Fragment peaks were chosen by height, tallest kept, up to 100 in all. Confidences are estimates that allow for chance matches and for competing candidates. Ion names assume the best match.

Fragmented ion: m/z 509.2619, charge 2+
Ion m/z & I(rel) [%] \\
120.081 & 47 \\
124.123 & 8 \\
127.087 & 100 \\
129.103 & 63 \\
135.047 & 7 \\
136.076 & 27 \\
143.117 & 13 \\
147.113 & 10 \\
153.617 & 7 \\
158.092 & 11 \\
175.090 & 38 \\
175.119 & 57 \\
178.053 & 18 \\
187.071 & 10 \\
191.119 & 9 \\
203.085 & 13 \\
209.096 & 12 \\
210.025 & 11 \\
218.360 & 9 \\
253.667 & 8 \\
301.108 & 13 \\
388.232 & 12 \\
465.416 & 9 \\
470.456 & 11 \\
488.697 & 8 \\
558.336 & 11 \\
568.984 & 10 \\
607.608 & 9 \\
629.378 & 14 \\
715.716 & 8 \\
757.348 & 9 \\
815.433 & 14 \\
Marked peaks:
* 175.119 = y1 +R
* 388.232 = y4 +AAA
* 558.336 = y6 +AV
* 629.378 = y7 +A
* 815.433 = y9 +GE
* 203.085 = b2 +AM
* 158.092 = y1-NH3
* 175.090 = a2
Proposed sequence: AMGEAAVAAAR
Match probability: 99%
Other contenders: none
Modified residues: none
Chemical formula: C41H72N14O14S
Calculated monoisotopic mass: 1016.5073 Da
Precursor error: +1.9 ppm
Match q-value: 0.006
Protein match: Biotin carboxylase (OB959_11675, A0AAW7HX71)
Neutral mass: 1016.509 Da
Residues whose order the peaks leave open: A1-M2, G3-E4, A6-V7

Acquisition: The study's record names Aeromonas bestiarum and Aeromonas rivuli. Two Aeromonas strains found in drinking water distribution systems were grown in biological triplicate shake flasks on M9 minimal medium with either glucose or amorphous chitin as the sole carbon (and, for chitin, nitrogen) source. Cell pellets and culture supernatants (secretome) were harvested at the growth plateau and analysed by label-free quantitative shotgun proteomics. The aim was to find the enzymes, transporters and pathways used to degrade and use chitin. The sample: strain: DSM 13956; material: culture supernatant (secretome); medium: M9 minimal medium with amorphous chitin 0.5 g/L. Digest: trypsin. The peptide ions were fragmented by HCD; the mass spectrometer was Q Exactive HF.